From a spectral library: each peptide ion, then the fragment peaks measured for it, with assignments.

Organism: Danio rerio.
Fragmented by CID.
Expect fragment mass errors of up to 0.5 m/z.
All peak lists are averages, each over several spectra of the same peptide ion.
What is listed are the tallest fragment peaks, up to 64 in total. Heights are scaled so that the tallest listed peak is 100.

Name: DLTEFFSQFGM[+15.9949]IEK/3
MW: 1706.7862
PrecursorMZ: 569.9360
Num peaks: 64
201.00 9
201.60 6
229.00 9 b2
330.20 6 b3
370.80 11 y6^2+
371.20 9
371.80 6
434.80 9 y7^2+
441.20 6 b4-H2O
452.80 7
459.20 7 b4
466.80 12
467.20 6
469.80 7
475.80 11 b8-H2O^2+
476.20 7
476.80 6
478.40 21 y8^2+
478.80 18
535.00 9
540.80 7
549.40 13 b9-H2O^2+
549.80 15
550.40 8
551.40 6
551.80 19 y9^2+
552.20 16
553.00 12
554.40 7
558.20 32 b9^2+
559.00 11
559.60 10
560.80 8
563.40 14
564.00 51 precursor-H2O^3+
593.40 45 y5
594.40 15 y5 iso1
595.40 6
606.20 7 b5
625.40 14 y10^2+
625.80 13
689.80 6 y11^2+
690.40 6
716.80 7 b12^2+
731.20 7
731.80 6
732.40 10
735.40 8 b6-H2O
736.40 6
740.40 100 y6
740.80 55 y12^2+
741.40 43
742.40 12
753.40 21 b6
754.40 12 b6 iso1
772.40 9 b13-H2O^2+
772.80 8
781.40 14 b13^2+
781.80 10
809.40 7
822.40 6 b7-H2O
950.40 9
968.60 9 b8
969.40 5 b8 iso1
Probability: 0.99

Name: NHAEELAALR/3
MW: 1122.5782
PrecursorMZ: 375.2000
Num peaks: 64
175.00 6
215.60 22
216.20 8
271.20 9 y2-NH3
272.20 14 y5^2+
272.80 7
273.20 6
288.20 39 y2
289.20 8
315.80 5
316.20 7
324.80 9
325.20 20
325.80 6
326.60 8
330.20 6
333.80 25
334.20 13
334.80 6
338.80 14 b6-H2O^2+
339.20 12
347.80 38 b6^2+
348.20 25
348.80 7
351.80 6
359.40 100 y3
360.20 25 y3 iso1
364.40 7
364.80 6
365.20 6
365.60 8
367.00 6
368.20 7
369.20 25
370.20 10
370.60 7
373.00 14
377.40 30
377.80 23
383.20 95 b7^2+
383.80 42
384.20 16
390.00 36
390.80 9
404.80 6
405.20 7
410.20 12
410.80 6
418.40 28
418.80 23 b8^2+
419.20 16
419.80 7
430.40 98 y4
431.40 22 y4 iso1
452.20 12 b4
463.80 6
475.20 6
506.20 6
543.40 6 y5
547.40 7
581.20 40 b5
582.20 10 b5 iso1
694.40 22 b6
695.40 10 b6 iso1
Probability: 0.99

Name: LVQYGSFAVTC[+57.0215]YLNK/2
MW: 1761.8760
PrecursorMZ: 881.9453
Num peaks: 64
341.20 13 b3
374.20 15 y3
375.60 13
537.20 27 y4
561.40 17 b5
637.20 12
647.60 16
697.40 40 y5
698.20 24
700.40 12
759.40 15
766.80 24
767.40 21
768.60 13
775.80 23
776.40 17
777.40 14
778.40 19 b7-NH3
781.40 12 y6-NH3
795.40 14 b7
798.40 100 y6
799.40 35 y6 iso1
800.40 18
845.80 12
848.40 15 b8-H2O
849.40 12
864.20 14
866.60 20 b8
871.00 17
871.40 14
872.80 38 precursor-H2O^2+
873.40 37
873.80 30
875.00 12
896.80 20
897.40 29 y7
898.40 22
922.60 13
947.40 24 b9-H2O
948.40 18 b9-H2O iso1
965.40 31 b9
966.00 18
966.40 19
968.40 43 y8
969.40 18 y8 iso1
970.40 11
1048.40 18
1049.60 20 b10-NH3
1066.60 18 b10
1067.60 12 b10 iso1
1115.40 17 y9
1116.60 17
1202.60 17 y10
1203.60 13 y10 iso1
1208.60 15 b11-H2O
1259.60 24 y11
1260.60 17 y11 iso1
1264.60 13
1389.60 13 b12
1422.60 15 y12
1423.60 16 y12 iso1
1424.60 13
1502.60 16 b13
1503.60 21
Probability: 0.99

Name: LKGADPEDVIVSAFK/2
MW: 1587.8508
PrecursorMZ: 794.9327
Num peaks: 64
242.00 5 b2
294.00 4 y2
309.20 4
354.20 6
364.00 4
365.20 5 y3
372.20 6
381.20 4
382.20 7 y7^2+
400.20 9
422.20 4
450.20 5
452.20 9 y4
467.20 5 b5-H2O
468.00 4
485.20 39 b5
486.20 10 b5 iso1
487.00 4
551.40 6 y5
664.40 7 y6
665.40 4 y6 iso1
711.40 5 b7
729.40 4
738.40 9 y14^2+
738.80 9
739.40 5
742.80 11
743.40 10
744.00 6
763.60 13 y7
764.40 7 y7 iso1
765.40 4
768.60 5
769.40 7
777.40 8
778.00 6
786.00 8 precursor-H2O^2+
786.40 9
787.00 6
826.40 11 b8
827.40 6 b8 iso1
878.60 7 y8
879.40 4 y8 iso1
925.20 5
1038.40 5 b10
1039.40 4 b10 iso1
1104.60 100 y10
1105.60 59 y10 iso1
1106.60 23
1107.60 7
1137.60 6 b11
1138.60 5 b11 iso1
1219.60 11 y11
1220.60 7 y11 iso1
1221.60 4
1290.80 5 y12
1295.60 5 b13
1296.60 4 b13 iso1
1347.80 22 y13
1348.60 17
1349.80 8
1350.80 5
1442.80 4 b14
1443.80 4 b14 iso1
Probability: 0.99

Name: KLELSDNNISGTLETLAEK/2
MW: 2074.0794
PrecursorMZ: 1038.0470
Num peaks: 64
347.40 29 y3
466.40 15 b4-H2O
529.00 14
561.40 30 y5
562.40 21
599.40 14
684.60 16
686.40 46 b6
687.40 23 b6 iso1
690.60 21
781.40 15
803.60 18 y7
834.40 25
874.00 16
884.60 16
897.60 16 b8-NH3
904.60 29 y8
943.40 16
961.60 30 y9
962.40 27
965.60 18
966.00 18
972.60 15
987.00 17
1008.00 18
1010.60 14 b9-NH3
1011.60 17
1020.60 28
1021.00 22
1021.40 29
1022.00 29
1026.60 25
1027.60 41 b9
1028.60 33 b9 iso1
1029.00 39 precursor-H2O^2+
1029.60 100
1030.00 52 precursor-NH3^2+
1030.60 50
1048.60 60 y10
1049.60 19 y10 iso1
1099.60 17
1114.80 17
1161.60 20 y11
1211.60 18
1227.80 19
1233.20 16
1247.00 17
1275.80 24 y12
1277.80 15
1373.00 23
1373.60 15
1385.80 33 b13
1389.80 80 y13
1390.60 28
1391.80 16
1392.80 19
1514.80 16 b14
1515.80 17 b14 iso1
1575.60 14
1591.80 30 y15
1592.80 19 y15 iso1
1593.80 17
1730.00 15
1801.00 16
Probability: 0.99